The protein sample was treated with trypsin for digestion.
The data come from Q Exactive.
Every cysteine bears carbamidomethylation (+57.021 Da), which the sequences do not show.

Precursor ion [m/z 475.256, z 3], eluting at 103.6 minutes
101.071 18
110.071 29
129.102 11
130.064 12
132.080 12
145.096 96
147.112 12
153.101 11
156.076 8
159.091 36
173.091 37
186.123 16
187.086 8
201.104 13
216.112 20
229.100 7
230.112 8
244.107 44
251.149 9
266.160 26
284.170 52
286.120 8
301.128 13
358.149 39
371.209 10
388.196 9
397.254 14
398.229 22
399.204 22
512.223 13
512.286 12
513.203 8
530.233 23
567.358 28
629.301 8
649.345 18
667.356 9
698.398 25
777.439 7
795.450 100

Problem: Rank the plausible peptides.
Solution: TAGWNVPMGLIHK [very strong, 99%]

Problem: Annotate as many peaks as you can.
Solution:
- 147.112: y1 +K
- 284.170: y2 +H
- 397.254: y3 +I
- 567.358: y5 +GL
- 698.398: y6 +M
- 795.450: y7 +P
- 398.229: y7 2+
- 173.091: b2 +TA
- 230.112: b3 +G
- 530.233: b5 +WN
- 629.301: b6 +V
- 129.102: y1-H2O
- 266.160: y2-H2O
- 512.223: b5-H2O
- 513.203: b5-NH3
- 145.096: a2
- 201.104: internal PM-CO
- 216.112: internal GW-CO
- 229.100: internal PM
- 244.107: internal GW
- 251.149: internal IH
- 286.120: internal PMG
- 301.128: internal WN
- 358.149: internal GWN
- 399.204: internal PMGL
- 512.286: internal PMGLI
- 649.345: internal PMGLIH
- 110.071: imm. H
- 159.091: imm. W

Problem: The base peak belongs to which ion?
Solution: Peak at m/z 795.450, assigned y7: the last 7 residues (PMGLIHK), charge 1+.

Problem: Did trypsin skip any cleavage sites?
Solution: No, none.

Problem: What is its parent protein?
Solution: Serotransferrin (Tf, F2YLA1), residues 459 to 471; number of other genes with the same peptide: 2.

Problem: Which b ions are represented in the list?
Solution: b2, b3, b5 and b6.